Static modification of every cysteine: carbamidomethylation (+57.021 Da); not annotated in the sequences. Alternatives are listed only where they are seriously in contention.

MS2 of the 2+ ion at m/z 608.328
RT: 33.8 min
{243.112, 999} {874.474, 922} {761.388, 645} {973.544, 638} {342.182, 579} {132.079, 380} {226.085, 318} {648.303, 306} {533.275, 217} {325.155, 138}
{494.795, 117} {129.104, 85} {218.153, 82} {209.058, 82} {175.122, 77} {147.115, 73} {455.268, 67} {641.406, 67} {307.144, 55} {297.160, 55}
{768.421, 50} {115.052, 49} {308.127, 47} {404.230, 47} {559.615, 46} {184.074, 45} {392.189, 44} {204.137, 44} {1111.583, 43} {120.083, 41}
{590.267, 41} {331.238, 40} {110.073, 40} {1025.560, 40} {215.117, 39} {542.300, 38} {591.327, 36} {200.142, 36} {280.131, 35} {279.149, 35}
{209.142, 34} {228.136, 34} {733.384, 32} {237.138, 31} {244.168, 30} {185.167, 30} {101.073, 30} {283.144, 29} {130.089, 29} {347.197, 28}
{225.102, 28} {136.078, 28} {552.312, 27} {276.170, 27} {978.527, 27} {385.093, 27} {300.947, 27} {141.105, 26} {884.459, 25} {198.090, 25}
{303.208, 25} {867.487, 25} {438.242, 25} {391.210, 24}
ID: NQVIIDEQTR
Chance of being right: 0.99
Modifications: none | Protein match: Nitroreductase family protein (RAK27_12900, A0AAW9K105) | Organism: Carnobacterium maltaromaticum | Observed mass: 1214.641 Da | Order taken from the database: N1-Q2
Identified fragments:
{243.112, 999} [b2] {874.474, 922} [y7] {761.388, 645} [y6] {973.544, 638} [y8] {342.182, 579} [b3] {132.079, 380} [?] {226.085, 318} [b2-NH3] {648.303, 306} [y5] {533.275, 217} [y4] {325.155, 138} [b3-NH3]
{494.795, 117} [?] {129.104, 85} [?] {218.153, 82} [?] {209.058, 82} [?] {175.122, 77} [y1] {147.115, 73} [?] {455.268, 67} [b4] {641.406, 67} [?] {307.144, 55} [?] {297.160, 55} [?]
{768.421, 50} [?] {115.052, 49} [?] {308.127, 47} [?] {404.230, 47} [y3] {559.615, 46} [?] {184.074, 45} [?] {392.189, 44} [?] {204.137, 44} [?] {1111.583, 43} [?] {120.083, 41} [?]
{590.267, 41} [?] {331.238, 40} [?] {110.073, 40} [?] {1025.560, 40} [?] {215.117, 39} [a2] {542.300, 38} [y9-H2O^2+] {591.327, 36} [?] {200.142, 36} [internal-QV-CO] {280.131, 35} [?] {279.149, 35} [?]
{209.142, 34} [?] {228.136, 34} [internal-QV] {733.384, 32} [?] {237.138, 31} [?] {244.168, 30} [?] {185.167, 30} [?] {101.073, 30} [imm(Q)] {283.144, 29} [?] {130.089, 29} [?] {347.197, 28} [?]
{225.102, 28} [b2-H2O] {136.078, 28} [?] {552.312, 27} [?] {276.170, 27} [y2] {978.527, 27} [?] {385.093, 27} [?] {300.947, 27} [?] {141.105, 26} [?] {884.459, 25} [?] {198.090, 25} [?]
{303.208, 25} [?] {867.487, 25} [?] {438.242, 25} [b4-NH3] {391.210, 24} [?]

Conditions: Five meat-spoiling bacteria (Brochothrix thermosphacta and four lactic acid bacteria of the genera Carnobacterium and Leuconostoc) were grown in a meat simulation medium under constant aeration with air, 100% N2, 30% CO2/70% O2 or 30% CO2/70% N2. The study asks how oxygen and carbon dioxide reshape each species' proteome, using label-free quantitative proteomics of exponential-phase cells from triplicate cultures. Conditions of this sample: material: bacterial cells; medium: meat simulation medium; time: exponential growth phase. Digested with trypsin. Peptides were fragmented with HCD and the spectra were recorded on Q Exactive HF-X.